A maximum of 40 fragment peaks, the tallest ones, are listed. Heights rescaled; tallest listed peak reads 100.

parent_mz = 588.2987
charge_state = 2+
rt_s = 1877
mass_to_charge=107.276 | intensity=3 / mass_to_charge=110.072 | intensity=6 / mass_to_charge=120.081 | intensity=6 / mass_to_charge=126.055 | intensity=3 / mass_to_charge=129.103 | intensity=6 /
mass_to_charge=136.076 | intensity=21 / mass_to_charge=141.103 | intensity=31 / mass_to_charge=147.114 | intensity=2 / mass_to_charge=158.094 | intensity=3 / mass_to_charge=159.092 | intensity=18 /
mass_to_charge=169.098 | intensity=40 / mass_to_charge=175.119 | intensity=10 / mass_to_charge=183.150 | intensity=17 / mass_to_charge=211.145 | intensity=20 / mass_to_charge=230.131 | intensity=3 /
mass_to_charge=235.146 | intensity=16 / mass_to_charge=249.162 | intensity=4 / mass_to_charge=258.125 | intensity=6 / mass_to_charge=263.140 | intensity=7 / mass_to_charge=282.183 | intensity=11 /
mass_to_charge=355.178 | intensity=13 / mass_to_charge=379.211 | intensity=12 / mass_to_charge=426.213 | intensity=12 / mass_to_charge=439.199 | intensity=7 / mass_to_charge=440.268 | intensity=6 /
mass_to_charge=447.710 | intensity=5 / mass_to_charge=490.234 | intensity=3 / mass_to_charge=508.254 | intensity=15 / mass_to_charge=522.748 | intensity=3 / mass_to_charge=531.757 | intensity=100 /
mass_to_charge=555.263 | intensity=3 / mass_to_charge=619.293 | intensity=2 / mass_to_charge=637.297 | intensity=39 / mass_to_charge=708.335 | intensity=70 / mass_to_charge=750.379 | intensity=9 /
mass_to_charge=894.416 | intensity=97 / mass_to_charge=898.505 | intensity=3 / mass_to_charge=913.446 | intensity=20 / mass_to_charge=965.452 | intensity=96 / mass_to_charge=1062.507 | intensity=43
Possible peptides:
1) IPAWAEEGFR	99%
Modifications: none; Chemical formula: C55H78N14O15; Precursor mass error: +4.9 ppm; Bond coverage: 8 of 9; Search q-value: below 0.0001; Source protein: Putative sulfate exporter family transporter (C3Y92_05340, A0A4P6HJC9); Neutral mass: 1174.583 Da; Order not shown by the fragments: G8-F9
Peak identities: immonium F = 120.08; internal PA-CO = 141.10; y1-NH3 = 158.09; immonium W = 159.09; internal PA = 169.10; y1 = 175.12; a2 = 183.15; b2 = 211.15; internal AW-CO = 230.13; internal AW = 258.13; b3 = 282.18; internal PAW = 355.18; y3 = 379.21; internal PAWA = 426.21; y7-NH3++ = 439.20; y7++ = 447.71; y4 = 508.25; y9-H2O++ = 522.75; y9++ = 531.76; internal PAWAE = 555.26; y5-H2O = 619.29; y5 = 637.30; y6 = 708.34; y7 = 894.42; y8 = 965.45; y9 = 1062.51

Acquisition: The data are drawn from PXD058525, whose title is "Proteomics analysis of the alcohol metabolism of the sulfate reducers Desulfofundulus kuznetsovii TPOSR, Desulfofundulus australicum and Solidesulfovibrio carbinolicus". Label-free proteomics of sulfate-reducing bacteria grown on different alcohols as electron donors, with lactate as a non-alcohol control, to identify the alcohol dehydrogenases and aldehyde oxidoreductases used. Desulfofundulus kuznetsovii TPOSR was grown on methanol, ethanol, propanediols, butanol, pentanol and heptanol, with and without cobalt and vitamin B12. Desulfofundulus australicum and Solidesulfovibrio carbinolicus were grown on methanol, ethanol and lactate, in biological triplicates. Proteolysis: trypsin. Measured on Orbitrap Exploris 480 (HCD).